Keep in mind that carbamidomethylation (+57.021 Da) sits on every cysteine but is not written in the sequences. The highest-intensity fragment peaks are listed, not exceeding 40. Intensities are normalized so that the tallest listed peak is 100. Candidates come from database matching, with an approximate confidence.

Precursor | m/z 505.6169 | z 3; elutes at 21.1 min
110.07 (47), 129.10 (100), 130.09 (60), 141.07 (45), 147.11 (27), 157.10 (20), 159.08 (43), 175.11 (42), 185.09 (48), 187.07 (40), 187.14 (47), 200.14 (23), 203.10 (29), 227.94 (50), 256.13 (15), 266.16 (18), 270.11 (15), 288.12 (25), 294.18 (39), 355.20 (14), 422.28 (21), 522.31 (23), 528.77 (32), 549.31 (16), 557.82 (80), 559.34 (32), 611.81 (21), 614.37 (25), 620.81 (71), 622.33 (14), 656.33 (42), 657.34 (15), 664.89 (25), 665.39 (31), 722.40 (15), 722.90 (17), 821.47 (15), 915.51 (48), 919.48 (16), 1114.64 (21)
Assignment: ADTIAKNELHKFK (0.99)
Modifications: none
Mass error: +2.4 ppm
Share of listed intensity explained: 57%
Bonds covered: 10 of 12
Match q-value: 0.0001
Ion assignments:
110.07 47 imm(H)
129.10 100 y1-H2O
130.09 60 y1-NH3
141.07 45 unassigned
147.11 27 y1
157.10 20 unassigned
159.08 43 a2
175.11 42 unassigned
185.09 48 unassigned
187.07 40 b2
187.14 47 unassigned
200.14 23 int(AK)
203.10 29 unassigned
227.94 50 unassigned
256.13 15 unassigned
266.16 18 int(HK)
270.11 15 b3-H2O
288.12 25 b3
294.18 39 y2
355.20 14 unassigned
422.28 21 y3
522.31 23 y8^2+
528.77 32 unassigned
549.31 16 y9-NH3^2+
557.82 80 y9^2+
559.34 32 y4
611.81 21 unassigned
614.37 25 y10^2+
620.81 71 unassigned
622.33 14 unassigned
656.33 42 unassigned
657.34 15 unassigned
664.89 25 y11^2+
665.39 31 unassigned
722.40 15 y12^2+
722.90 17 y12^2+ isotope
821.47 15 unassigned
915.51 48 y7
919.48 16 unassigned
1114.64 21 y9

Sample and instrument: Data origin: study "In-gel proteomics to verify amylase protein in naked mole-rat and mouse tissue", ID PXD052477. Species listed for the study: Mus musculus and Heterocephalus glaber. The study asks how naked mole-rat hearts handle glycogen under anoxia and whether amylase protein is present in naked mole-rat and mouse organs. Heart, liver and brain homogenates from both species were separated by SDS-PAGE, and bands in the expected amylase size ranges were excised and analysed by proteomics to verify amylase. Recorded for this sample: extract: in-gel tryptic digest. Enzymatic digestion was performed using trypsin. Measured on Orbitrap Exploris 480 (HCD).